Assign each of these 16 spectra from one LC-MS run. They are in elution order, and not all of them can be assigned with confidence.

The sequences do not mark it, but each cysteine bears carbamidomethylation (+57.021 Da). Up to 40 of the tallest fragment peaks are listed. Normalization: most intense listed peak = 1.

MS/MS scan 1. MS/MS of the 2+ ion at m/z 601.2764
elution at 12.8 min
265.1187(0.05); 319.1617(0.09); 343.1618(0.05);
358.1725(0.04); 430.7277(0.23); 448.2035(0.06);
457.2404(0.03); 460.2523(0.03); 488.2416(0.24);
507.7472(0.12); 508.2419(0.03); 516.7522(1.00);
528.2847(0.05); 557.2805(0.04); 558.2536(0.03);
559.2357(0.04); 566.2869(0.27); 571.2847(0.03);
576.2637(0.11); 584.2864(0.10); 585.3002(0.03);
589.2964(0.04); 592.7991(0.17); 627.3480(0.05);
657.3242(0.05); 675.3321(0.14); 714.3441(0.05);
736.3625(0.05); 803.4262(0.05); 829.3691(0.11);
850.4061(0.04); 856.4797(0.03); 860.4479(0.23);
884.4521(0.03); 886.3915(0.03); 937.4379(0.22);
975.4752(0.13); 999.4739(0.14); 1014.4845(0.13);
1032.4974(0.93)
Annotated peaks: y8 = 937.4379 | b2 = 265.1187 | y6 = 736.3625 | y7 = 850.4061 | y5 = 589.2964 | y4 = 460.2523 | y5-H2O = 571.2847
Rank 1: TYSNFENQAK - 90%

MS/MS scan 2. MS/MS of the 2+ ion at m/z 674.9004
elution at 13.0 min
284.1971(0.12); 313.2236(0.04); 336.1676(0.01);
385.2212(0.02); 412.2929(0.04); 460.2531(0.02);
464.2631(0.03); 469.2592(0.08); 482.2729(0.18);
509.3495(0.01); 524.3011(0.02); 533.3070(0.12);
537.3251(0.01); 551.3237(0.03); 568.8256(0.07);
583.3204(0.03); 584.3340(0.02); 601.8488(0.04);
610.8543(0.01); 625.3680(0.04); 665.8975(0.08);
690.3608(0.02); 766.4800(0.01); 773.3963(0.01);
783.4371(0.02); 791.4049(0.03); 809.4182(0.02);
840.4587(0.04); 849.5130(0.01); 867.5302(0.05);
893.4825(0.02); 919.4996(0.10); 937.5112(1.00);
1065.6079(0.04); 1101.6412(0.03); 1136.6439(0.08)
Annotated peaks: y9 = 937.5112 | y4 = 482.2729 | y10++ = 533.3070 | b3 = 284.1971 | y9-H2O = 919.4996 | y11 = 1136.6439 | precursor-H2O++ = 665.8975 | y9++ = 469.2592 | y11++ = 568.8256 | b9 = 867.5302 | y8 = 840.4587 | b12++ = 601.8488 | int LAK = 313.2236 | b4 = 412.2929 | y10 = 1065.6079 | y12++ = 625.3680 | y5 = 583.3204 | b11++ = 551.3237 | b11 = 1101.6412 | y4-H2O = 464.2631 | y7 = 783.4371 | y10-H2O++ = 524.3011 | y9-H2O++ = 460.2531 | y3 = 385.2212 | int TPH = 336.1676 | b5 = 509.3495 | b8 = 766.4800 | b9-H2O = 849.5130
Rank 1: VLAKPGSITPHTK - 99%

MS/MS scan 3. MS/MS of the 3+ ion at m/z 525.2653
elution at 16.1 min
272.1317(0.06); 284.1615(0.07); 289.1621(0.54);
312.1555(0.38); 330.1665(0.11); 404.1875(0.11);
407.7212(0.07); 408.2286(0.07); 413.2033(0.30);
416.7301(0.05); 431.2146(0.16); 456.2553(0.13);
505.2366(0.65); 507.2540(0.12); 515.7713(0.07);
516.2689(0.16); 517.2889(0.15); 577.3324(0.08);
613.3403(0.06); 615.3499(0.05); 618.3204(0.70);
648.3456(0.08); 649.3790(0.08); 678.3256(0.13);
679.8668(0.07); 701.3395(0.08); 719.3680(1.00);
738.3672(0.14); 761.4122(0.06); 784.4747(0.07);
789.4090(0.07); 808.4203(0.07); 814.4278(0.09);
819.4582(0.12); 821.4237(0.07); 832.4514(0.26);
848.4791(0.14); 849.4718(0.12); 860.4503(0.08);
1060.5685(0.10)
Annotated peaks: b4 = 456.2553
Rank 1: RAIDIHEGEAFDAK via the M+2 peak - 45% / SAASQTLAQPLDESR - 5%
More than one peptide fits the precursor and some of the fragments.

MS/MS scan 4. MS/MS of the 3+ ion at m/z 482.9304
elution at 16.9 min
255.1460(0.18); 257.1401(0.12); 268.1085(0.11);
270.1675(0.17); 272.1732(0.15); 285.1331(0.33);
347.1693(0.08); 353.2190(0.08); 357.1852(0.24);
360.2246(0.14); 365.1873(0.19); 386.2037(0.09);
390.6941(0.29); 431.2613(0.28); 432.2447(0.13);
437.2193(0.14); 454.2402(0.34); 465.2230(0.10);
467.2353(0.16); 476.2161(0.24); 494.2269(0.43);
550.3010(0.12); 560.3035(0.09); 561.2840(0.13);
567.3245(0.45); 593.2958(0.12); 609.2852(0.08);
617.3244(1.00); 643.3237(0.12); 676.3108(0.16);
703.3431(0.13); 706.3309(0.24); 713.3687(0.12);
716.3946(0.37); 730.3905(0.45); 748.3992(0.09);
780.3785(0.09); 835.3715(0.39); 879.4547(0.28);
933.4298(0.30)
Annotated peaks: y7 = 617.3244 | b5 = 567.3245 | b6 = 730.3905 | y8 = 716.3946 | b4 = 454.2402 | y5 = 431.2613 | y9 = 879.4547 | b3 = 357.1852 | y4 = 360.2246 | b5-NH3 = 550.3010 | y6 = 560.3035
Rank 1: KNNPLYVGEAGVGK via the M+1 peak - 99%

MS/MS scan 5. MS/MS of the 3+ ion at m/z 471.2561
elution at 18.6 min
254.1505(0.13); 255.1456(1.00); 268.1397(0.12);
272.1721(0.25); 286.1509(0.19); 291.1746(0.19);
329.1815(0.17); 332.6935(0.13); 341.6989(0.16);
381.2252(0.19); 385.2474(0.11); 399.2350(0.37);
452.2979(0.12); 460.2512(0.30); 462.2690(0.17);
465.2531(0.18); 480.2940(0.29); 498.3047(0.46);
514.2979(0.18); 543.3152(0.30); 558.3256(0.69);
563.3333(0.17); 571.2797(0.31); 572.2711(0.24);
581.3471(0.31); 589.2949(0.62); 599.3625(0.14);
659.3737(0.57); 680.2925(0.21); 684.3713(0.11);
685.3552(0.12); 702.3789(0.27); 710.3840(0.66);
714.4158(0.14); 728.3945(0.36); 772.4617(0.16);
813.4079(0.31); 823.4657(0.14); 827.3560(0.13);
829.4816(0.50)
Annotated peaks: b6 = 710.3840 | y5 = 589.2949 | b4 = 498.3047 | b3 = 399.2350 | b5 = 581.3471 | y7-H2O = 813.4079 | y5-H2O = 571.2797 | y4 = 460.2512 | b4-H2O = 480.2940 | y6 = 702.3789 | y5-NH3 = 572.2711 | b5++ = 291.1746 | b3-H2O = 381.2252 | b2 = 286.1509 | precursor-H2O+++ = 465.2531 | y3-NH3 = 329.1815 | b5-H2O = 563.3333 | b7 = 823.4657 | b2-H2O = 268.1397 | int RLVT[Dehydrated] = 452.2979 | y6-NH3 = 685.3552 | y6-H2O = 684.3713
Rank 1: ERLVT[Dehydrated]ELENQAK - 80% / ERLVTE[Dehydrated]LENQAK - 5%
The site of the modification is ambiguous.

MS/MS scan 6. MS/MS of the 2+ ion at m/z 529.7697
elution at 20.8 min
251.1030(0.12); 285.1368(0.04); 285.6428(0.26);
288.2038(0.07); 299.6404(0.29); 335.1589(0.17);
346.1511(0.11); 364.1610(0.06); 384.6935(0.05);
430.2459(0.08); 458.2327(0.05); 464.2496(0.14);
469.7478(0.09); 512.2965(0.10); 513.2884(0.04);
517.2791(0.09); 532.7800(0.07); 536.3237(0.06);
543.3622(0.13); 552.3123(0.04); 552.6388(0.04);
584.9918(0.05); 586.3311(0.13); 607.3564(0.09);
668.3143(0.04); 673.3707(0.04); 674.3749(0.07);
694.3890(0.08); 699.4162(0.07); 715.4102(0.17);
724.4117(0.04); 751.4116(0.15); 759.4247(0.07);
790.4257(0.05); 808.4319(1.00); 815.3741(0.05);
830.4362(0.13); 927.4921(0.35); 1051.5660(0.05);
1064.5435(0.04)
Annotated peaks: y8 = 808.4319 | y7 = 751.4116 | b2 = 251.1030 | y5 = 607.3564 | y6 = 694.3890 | y4 = 536.3237 | y8-H2O = 790.4257
Rank 1: SYGGSATLFR - 90%

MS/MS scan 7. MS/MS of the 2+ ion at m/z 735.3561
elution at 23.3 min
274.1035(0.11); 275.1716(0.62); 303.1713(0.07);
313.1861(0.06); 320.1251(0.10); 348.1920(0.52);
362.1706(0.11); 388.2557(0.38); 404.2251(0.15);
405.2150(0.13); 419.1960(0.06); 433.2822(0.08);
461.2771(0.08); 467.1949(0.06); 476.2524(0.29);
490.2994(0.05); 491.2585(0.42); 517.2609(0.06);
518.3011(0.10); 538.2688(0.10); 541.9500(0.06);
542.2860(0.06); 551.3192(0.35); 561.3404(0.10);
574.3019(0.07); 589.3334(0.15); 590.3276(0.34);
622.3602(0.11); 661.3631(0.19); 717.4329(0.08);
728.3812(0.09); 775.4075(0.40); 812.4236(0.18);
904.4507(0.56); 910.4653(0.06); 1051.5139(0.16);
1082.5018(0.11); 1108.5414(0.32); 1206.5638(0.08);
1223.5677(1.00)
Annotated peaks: y12 = 1223.5677 | y9 = 904.4507 | y5 = 491.2585 | y8 = 775.4075 | y6 = 590.3276 | y11 = 1108.5414 | y7 = 661.3631 | y10 = 1051.5139 | y4 = 404.2251 | b3 = 362.1706 | int DGF = 320.1251 | y10-H2O++ = 517.2609 | b4 = 419.1960
Rank 1: FVDGFENAVSGTAR - 99%

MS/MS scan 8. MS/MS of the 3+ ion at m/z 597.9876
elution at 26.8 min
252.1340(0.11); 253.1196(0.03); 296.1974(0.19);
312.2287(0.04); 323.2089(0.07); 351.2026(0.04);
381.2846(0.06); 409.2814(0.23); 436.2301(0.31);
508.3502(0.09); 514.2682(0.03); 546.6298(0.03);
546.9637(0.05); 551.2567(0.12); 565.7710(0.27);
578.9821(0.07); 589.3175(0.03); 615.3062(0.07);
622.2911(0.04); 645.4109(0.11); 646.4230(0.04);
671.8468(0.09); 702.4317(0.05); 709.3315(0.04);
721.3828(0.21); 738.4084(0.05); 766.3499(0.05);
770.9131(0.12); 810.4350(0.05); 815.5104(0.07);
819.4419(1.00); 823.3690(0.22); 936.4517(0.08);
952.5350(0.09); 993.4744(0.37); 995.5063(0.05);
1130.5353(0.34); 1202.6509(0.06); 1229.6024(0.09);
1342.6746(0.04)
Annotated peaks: y17++ = 819.4419 | y11 = 993.4744 | y12 = 1130.5353 | y4 = 436.2301 | y12++ = 565.7710 | int PVVL = 409.2814 | y9 = 823.3690 | y15++ = 721.3828 | int PVV = 296.1974 | y5 = 551.2567 | y16++ = 770.9131 | int PVVLVH = 645.4109 | b3 = 252.1340 | y14++ = 671.8468 | int PVVLV = 508.3502 | y13 = 1229.6024 | y10 = 936.4517 | y18+++ = 578.9821 | y13++ = 615.3062 | a4 = 323.2089 | y8 = 766.3499 | y17-H2O++ = 810.4350 | y17+++ iso1 = 546.9637 | y14 = 1342.6746 | b4 = 351.2026 | y6 = 622.2911 | int VVL = 312.2287 | y7 = 709.3315 | y17+++ = 546.6298
Rank 1: GPPVVLVHGLGGSAN[Deamidated]GFGR - 99%

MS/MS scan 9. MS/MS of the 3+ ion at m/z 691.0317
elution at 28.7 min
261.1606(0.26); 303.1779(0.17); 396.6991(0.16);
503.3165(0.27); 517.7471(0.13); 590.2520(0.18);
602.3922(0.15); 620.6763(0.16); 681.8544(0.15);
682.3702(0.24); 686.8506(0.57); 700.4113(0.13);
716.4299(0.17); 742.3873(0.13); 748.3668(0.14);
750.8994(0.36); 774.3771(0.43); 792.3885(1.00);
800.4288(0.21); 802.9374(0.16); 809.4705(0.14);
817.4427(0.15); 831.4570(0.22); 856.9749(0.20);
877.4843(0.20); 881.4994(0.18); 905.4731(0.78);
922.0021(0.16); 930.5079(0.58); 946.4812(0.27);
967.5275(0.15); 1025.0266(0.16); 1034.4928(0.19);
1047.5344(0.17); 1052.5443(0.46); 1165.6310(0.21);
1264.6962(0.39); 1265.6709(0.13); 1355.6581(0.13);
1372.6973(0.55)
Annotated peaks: y7 = 774.3771 | y9 = 1034.4928 | y5 = 590.2520 | y2 = 303.1779 | b7 = 809.4705 | y9++ = 517.7471
Rank 1: EKVEPLLVEPYALGN[Deamidated]DQR - 50%

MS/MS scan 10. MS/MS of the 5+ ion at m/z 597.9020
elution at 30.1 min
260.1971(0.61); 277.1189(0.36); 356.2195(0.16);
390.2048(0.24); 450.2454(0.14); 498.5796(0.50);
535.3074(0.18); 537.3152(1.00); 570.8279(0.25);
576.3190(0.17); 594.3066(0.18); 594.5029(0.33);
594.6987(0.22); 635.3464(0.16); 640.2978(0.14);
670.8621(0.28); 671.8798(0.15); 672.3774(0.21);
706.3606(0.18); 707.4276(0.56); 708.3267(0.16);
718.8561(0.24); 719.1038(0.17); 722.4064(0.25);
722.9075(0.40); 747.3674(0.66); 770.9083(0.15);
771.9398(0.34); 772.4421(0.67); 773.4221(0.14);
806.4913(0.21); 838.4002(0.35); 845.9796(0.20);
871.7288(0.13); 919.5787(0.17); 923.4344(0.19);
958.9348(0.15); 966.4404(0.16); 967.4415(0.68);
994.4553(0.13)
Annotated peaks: y2 = 260.1971 | precursor-NH3^5 = 594.5029 | y13++ = 670.8621 | y11++ = 570.8279 | precursor-NH3^5 iso1 = 594.6987 | b18++ = 923.4344 | y10++ = 535.3074 | precursor-H2O^5 = 594.3066 | y12++ = 635.3464 | y15++ = 770.9083 | b19++ = 958.9348 | y8++ = 450.2454 | b20++ = 994.4553
Rank 1: LGTAEVESALVAHETVAEAAVVGRPDDLK and a calcium ion in place of two protons (+37.947 Da), position not fixed by the fragments - 40%

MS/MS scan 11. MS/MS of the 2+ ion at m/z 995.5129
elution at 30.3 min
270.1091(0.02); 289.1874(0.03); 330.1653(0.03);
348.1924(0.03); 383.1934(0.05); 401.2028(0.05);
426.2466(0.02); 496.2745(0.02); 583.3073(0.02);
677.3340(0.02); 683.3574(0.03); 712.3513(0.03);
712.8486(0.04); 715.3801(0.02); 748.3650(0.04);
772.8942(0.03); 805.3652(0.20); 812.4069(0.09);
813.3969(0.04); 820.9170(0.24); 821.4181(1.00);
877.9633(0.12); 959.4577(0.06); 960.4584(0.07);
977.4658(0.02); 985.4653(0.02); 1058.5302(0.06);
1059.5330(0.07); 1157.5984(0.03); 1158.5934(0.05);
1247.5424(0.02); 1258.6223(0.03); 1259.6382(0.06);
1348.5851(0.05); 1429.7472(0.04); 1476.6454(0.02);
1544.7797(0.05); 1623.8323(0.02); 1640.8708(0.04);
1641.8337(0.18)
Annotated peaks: y15++ iso1 = 821.4181 | y15++ = 820.9170 | y15-NH3++ = 812.4069 | y8 iso1 = 960.4584 | y9 iso1 = 1059.5330 | y8 = 959.4577 | y9 = 1058.5302 | b14-H2O = 1544.7797 | int LPN[Deamidated]G = 383.1934 | y10 iso1 = 1158.5934 | b3 = 348.1924 | y10 = 1157.5984 | y3 = 289.1874 | y4 = 426.2466 | int PN[Deamidated]G = 270.1091 | int PN[Deamidated]GLTV = 583.3073
Rank 1: YALPN[Deamidated]GLTVVFEEQHAAK via the M+2 peak - 90%

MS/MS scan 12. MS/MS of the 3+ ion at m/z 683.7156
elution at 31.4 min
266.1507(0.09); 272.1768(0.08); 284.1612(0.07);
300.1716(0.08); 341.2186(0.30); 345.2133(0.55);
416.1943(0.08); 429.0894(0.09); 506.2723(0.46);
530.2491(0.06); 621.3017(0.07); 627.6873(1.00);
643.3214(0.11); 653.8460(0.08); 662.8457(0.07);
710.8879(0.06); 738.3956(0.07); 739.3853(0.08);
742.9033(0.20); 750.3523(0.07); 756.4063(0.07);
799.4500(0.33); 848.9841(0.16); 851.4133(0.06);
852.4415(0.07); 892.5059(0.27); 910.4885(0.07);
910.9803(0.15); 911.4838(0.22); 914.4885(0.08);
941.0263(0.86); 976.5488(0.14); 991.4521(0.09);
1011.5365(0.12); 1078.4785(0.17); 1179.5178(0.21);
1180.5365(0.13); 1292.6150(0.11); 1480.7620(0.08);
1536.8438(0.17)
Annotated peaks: y18+++ = 627.6873 | y18++ = 941.0263 | y3 = 345.2133 | y15++ = 799.4500 | y17++ = 892.5059 | y14++ = 742.9033 | y16++ = 848.9841 | y19++ = 976.5488 | b3 = 266.1507 | int PSV = 284.1612
Rank 1: PAPSVLANAREEVASLVPTK - 90%

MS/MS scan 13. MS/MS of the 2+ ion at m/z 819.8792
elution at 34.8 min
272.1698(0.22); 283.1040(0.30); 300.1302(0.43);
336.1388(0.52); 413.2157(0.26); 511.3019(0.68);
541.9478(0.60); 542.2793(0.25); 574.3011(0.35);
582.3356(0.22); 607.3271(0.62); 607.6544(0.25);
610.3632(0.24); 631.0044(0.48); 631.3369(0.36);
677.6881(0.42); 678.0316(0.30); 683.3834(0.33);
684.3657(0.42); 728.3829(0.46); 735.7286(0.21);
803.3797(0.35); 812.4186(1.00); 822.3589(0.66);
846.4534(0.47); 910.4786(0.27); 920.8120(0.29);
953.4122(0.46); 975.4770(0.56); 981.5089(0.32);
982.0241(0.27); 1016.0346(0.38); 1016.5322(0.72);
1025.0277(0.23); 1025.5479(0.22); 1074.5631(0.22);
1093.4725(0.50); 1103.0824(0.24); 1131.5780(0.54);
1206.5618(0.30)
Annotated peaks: b7 = 822.3589 | b3 = 336.1388 | b10-H2O = 1093.4725 | b8 = 953.4122 | b11-H2O = 1206.5618
Rank 1: FGMMQQVMGTIGQNP - 60%

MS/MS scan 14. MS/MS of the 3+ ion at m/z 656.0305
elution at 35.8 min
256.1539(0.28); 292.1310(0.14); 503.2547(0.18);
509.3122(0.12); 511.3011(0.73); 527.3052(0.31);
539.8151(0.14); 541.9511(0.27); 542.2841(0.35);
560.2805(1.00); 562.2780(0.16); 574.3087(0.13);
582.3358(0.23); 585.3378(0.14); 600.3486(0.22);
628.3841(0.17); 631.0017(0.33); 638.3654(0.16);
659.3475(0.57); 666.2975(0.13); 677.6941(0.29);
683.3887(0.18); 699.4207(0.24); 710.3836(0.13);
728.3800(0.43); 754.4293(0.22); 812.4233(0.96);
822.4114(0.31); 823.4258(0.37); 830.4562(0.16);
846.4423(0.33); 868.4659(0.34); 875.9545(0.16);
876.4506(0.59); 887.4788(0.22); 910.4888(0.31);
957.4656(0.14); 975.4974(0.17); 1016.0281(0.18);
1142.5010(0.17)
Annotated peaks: y8 = 868.4659 | y16-NH3++ = 846.4423 | y18-NH3++ = 910.4888 | y4 = 527.3052 | b7 = 699.4207 | b6-H2O = 582.3358 | b6 = 600.3486 | b9 = 887.4788 | y7 = 754.4293 | b8 = 830.4562 | y10++ = 539.8151
Rank 1: KAGVPFVMGPLNGGLPWPK via the M+1 peak - 90%

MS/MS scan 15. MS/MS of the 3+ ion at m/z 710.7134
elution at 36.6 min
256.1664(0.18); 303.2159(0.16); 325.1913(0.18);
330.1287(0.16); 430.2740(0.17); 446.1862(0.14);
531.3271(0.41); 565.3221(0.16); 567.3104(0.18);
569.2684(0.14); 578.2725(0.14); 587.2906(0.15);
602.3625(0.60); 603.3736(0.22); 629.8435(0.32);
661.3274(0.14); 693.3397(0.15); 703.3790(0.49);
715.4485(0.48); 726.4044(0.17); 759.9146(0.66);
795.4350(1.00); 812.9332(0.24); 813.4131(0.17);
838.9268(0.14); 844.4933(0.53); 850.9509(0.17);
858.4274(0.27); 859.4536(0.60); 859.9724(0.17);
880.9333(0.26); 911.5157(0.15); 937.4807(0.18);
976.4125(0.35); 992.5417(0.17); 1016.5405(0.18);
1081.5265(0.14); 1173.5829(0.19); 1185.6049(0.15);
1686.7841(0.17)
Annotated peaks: b8-H2O = 795.4350 | y6 = 602.3625 | y8 = 844.4933 | y7 = 715.4485 | y5 = 531.3271 | b12 = 1173.5829 | int ALA = 256.1664 | b7 = 726.4044 | y4 = 430.2740 | int VDD = 330.1287
Rank 1: LIVDDVASSGDTLELATALAR - 90%

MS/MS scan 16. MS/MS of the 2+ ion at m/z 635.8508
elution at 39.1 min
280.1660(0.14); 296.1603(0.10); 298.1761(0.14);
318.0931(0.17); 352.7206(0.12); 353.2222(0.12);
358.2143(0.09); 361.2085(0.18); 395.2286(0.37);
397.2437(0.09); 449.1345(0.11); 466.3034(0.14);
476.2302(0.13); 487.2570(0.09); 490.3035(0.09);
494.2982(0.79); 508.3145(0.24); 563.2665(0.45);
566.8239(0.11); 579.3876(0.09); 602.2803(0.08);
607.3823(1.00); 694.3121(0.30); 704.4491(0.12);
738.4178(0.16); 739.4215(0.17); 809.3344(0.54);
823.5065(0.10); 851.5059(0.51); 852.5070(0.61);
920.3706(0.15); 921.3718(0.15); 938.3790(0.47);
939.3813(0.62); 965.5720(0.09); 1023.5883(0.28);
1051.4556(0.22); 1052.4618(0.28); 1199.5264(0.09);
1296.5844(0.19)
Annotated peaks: y9 = 1023.5883
Rank 1: M[Oxidation]VGDFAIFLLK via the M+1 peak - 55%

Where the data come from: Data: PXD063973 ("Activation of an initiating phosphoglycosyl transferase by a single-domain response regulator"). Species of origin: Myxococcus xanthus DK 1622. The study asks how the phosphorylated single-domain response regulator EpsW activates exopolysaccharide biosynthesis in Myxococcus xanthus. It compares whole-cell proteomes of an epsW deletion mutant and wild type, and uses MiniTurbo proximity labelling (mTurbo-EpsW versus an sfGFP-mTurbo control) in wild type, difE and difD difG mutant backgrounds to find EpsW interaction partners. Peptides were generated by digestion with trypsin. Instrument and fragmentation method: Orbitrap Exploris 480, HCD.